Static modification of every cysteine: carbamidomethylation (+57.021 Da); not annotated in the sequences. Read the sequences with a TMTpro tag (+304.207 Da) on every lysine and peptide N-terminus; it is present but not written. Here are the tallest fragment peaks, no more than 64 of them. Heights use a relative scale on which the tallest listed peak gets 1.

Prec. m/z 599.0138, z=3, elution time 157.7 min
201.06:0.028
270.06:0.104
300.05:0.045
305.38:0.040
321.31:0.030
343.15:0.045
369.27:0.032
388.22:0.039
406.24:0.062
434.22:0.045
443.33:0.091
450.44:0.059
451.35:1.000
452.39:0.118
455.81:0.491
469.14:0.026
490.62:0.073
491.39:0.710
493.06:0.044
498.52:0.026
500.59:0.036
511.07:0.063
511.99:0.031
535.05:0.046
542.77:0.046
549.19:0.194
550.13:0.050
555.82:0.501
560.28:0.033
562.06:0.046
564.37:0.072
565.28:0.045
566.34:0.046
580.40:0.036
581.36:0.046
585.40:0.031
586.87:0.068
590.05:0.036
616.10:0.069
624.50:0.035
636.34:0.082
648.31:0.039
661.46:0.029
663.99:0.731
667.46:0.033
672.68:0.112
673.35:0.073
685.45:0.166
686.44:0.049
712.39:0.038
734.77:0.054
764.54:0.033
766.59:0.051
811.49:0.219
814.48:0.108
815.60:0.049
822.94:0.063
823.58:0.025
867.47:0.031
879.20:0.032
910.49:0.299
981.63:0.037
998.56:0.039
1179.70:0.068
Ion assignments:
451.35: y(1)
663.99: b(9)-18^2
491.39: b(6)^2
555.82: b(7)^2
455.81: b(5)^2
910.49: b(5)
811.49: b(4)
549.19: b(2)
685.45: y(3)
452.39: y(1) 13C
672.68: b(9)^2
814.48: y(4)
443.33: y(5)^2
1179.70: b(8)-18
550.13: b(2) 13C
815.60: y(4) 13C
686.44: y(3) 13C
581.36: y(2)-17
712.39: b(3)
981.63: b(6)
580.40: y(2)-18
667.46: y(3)-18
867.47: y(5)-18
Interpretation: PFYVVAESFK - 99%
Modifications: only the fixed ones
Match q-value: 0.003
Measured neutral mass: 1794.020 Da

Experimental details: Biological source: Homo sapiens. Digestion of the proteins employed trypsin. Setup: Orbitrap Eclipse, CID. Fragment tolerance: 0.5 m/z.